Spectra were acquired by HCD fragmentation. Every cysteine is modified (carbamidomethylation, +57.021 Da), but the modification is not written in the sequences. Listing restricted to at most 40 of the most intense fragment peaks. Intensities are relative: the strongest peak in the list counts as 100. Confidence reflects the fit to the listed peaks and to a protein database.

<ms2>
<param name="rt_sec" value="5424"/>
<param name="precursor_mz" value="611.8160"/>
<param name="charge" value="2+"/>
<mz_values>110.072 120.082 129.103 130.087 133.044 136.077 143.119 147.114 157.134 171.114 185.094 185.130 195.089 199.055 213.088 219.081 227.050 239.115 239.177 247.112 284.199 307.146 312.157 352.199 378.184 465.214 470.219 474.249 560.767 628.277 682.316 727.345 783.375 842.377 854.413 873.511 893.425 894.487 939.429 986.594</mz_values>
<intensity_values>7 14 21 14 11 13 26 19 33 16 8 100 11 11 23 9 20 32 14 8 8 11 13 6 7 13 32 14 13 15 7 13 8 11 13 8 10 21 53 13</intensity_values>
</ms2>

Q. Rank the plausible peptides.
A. IAVPDVYSACK (confidence 99%)

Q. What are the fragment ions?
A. 147.114 -> y1; 307.146 -> y2; 378.184 -> y3; 465.214 -> y4; 628.277 -> y5; 727.345 -> y6; 842.377 -> y7; 939.429 -> y8; 470.219 -> y8 2+; 185.130 -> b2; 284.199 -> b3; 129.103 -> y1-H2O; 130.087 -> y1-NH3; 157.134 -> a2; 143.119 -> int(AV-CO); 171.114 -> int(AV); 185.094 -> int(PD-CO); 213.088 -> int(PD); 312.157 -> int(VPD); 133.044 -> imm(C(cam)); 136.077 -> imm(Y)

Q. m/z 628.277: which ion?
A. The signal at m/z 628.277 is annotated y5: the last 5 residues (YSACK), charge 1+.

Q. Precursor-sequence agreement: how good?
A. Theoretical m/z = 611.8105, thus error = +9.1 ppm.

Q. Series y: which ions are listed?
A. y1, y2, y3, y4, y5, y6, y7 and y8.

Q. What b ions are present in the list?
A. b2 and b3.